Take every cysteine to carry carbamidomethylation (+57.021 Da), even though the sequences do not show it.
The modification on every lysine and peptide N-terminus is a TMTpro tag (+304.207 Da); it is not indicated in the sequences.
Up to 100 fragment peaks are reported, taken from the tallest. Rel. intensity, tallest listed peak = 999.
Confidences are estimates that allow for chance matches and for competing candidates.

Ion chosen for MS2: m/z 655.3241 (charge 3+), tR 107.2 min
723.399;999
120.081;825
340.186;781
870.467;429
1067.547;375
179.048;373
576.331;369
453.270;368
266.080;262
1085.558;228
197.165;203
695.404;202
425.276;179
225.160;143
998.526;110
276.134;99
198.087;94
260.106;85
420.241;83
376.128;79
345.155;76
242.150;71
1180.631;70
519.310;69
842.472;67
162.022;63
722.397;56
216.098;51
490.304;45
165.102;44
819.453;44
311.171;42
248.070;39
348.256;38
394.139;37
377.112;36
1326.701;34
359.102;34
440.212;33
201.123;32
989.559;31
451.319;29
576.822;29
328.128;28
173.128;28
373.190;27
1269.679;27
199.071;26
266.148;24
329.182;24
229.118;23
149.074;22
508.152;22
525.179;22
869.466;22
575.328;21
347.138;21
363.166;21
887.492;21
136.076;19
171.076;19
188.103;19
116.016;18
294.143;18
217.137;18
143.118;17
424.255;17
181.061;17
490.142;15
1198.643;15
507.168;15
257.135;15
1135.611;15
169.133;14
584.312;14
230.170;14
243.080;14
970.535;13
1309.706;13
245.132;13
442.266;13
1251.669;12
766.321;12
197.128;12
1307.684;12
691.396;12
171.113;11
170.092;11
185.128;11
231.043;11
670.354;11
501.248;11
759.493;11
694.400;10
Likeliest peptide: DVGFFQSLAGLMQSC [near certain, 99%]
Molecular formula: C80[13C]7H135N19[15N]2O26S2
Calculated monoisotopic mass: 1962.9504 Da
Error: +0.0 ppm
Share of listed intensity explained: 68%
Backbone bonds with an ion: 14 of 14
Source protein: Ryanodine receptor 2 (Ryr2, B0LPN4)
Residues: 3774-3788
Organism: Rattus norvegicus
Neutral mass: 1962.950 Da
Stretches of unproven order: none
Peak assignments: 723.399 -> b4 | 120.081 -> immonium F | 870.467 -> b5 | 1067.547 -> b7-H2O | 179.048 -> y1 | 576.331 -> b3 | 266.080 -> y2 | 1085.558 -> b7 | 695.404 -> a4 | 998.526 -> b6 | 276.134 -> int(FQ) | 198.087 -> int(QS-H2O) | 260.106 -> int(MQ) | 420.241 -> b1 | 376.128 -> y3-H2O | 345.155 -> int(FQS-H2O) | 242.150 -> int(LAG) | 1180.631 -> b8-H2O | 519.310 -> b2 | 842.472 -> a5 | 216.098 -> int(QS) | 311.171 -> int(QSL-H2O) | 248.070 -> y2-H2O | 394.139 -> y3 | 377.112 -> y3-NH3 | 1326.701 -> b10 | 201.123 -> int(SL) | 173.128 -> int(SL-CO) | 373.190 -> int(LMQ) | 1269.679 -> b9 | 329.182 -> int(QSL) | 508.152 -> y4-NH3 | 525.179 -> y4 | 347.138 -> int(MQS) | 363.166 -> int(FQS) | 188.103 -> int(QS-CO) | 217.137 -> int(LM-CO) | 143.118 -> int(GL-CO) | 1198.643 -> b8 | 507.168 -> y4-H2O | 970.535 -> a6 | 245.132 -> int(LM) | 1251.669 -> b9-H2O | 766.321 -> y7 | 171.113 -> int(GL) | 185.128 -> int(LA)

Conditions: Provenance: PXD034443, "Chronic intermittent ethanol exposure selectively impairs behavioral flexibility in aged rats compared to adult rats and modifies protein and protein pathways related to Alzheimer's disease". The sample originates from Rattus norvegicus. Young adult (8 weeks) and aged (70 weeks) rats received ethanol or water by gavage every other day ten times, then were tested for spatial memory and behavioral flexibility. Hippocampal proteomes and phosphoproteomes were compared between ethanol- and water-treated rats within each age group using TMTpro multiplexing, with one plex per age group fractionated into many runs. Recorded for this sample: material: hippocampus; time: young adult (8 weeks old at start); tmt mix: ethanol gavage and water gavage rats; fraction: 17. The sample was digested using trypsin. Instrument = Q Exactive HF.